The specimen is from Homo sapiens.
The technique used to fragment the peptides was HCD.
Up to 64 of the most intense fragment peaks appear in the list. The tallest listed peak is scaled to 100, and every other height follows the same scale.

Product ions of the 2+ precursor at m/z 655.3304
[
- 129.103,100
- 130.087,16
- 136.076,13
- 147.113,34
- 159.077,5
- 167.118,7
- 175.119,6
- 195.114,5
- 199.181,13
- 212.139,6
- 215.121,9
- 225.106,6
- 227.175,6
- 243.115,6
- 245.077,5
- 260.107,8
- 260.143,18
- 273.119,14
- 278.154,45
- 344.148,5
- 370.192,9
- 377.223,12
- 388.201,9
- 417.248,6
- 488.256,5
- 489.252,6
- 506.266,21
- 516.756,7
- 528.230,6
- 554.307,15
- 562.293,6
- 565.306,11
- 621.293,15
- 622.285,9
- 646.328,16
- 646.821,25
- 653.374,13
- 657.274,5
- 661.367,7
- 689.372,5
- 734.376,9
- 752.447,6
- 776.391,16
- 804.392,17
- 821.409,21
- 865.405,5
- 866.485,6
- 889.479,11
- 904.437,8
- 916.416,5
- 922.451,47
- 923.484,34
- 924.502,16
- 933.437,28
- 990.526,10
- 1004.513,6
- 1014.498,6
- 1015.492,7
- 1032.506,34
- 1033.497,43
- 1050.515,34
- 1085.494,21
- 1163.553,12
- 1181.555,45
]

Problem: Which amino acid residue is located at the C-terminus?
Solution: That is lysine (K).

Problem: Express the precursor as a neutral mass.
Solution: The expression (m/z − 1.00728) × 2 evaluates to 1308.646 Da.

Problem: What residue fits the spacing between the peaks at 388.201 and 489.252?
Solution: The gap comes to 101.051. The residue that fits is threonine (T), residue mass 101.048.

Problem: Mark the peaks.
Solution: 129.103 [y1-H2O], 130.087 [y1-NH3], 147.113 [y1], 243.115 [b2-NH3], 245.077 [internal DE], 260.107 [internal MQ], 260.143 [b2], 278.154 [y2], 344.148 [internal DEV], 370.192 [b3-H2O], 377.223 [y3], 388.201 [b3], 488.256 [y4-H2O], 489.252 [b4], 506.266 [y4], 516.756 [b9^2+], 621.293 [y5], 646.328 [p-H2O^2+], 646.821 [p-NH3^2+], 661.367 [a6], 689.372 [b6], 734.376 [y6], 804.392 [b7], 821.409 [y7], 916.416 [b8-NH3], 922.451 [y8], 933.437 [b8], 1004.513 [a9], 1014.498 [b9-H2O], 1032.506 [b9], 1033.497 [y9-NH3], 1050.515 [y9], 1163.553 [b10], 1181.555 [y10]

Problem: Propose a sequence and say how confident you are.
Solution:
1) KMQTSLDEVMK - firm, 99%